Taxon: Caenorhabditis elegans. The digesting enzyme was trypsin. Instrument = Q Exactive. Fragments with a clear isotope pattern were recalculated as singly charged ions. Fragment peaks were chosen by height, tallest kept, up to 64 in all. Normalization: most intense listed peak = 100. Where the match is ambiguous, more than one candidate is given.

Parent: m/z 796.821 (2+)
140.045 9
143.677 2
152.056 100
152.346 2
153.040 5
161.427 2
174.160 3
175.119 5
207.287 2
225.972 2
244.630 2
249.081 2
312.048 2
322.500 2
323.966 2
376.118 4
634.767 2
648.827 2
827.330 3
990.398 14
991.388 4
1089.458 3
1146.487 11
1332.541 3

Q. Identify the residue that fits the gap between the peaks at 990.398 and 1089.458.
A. They sit 99.060 apart, and that matches valine (V) (residue mass 99.068).

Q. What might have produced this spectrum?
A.
1. MEDAGVYEC(cam)FTDR	almost certain

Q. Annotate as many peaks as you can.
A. {"175.119": "y1", "376.118": "b3", "827.330": "y6", "990.398": "y7", "1089.458": "y8", "1146.487": "y9", "1332.541": "y11"}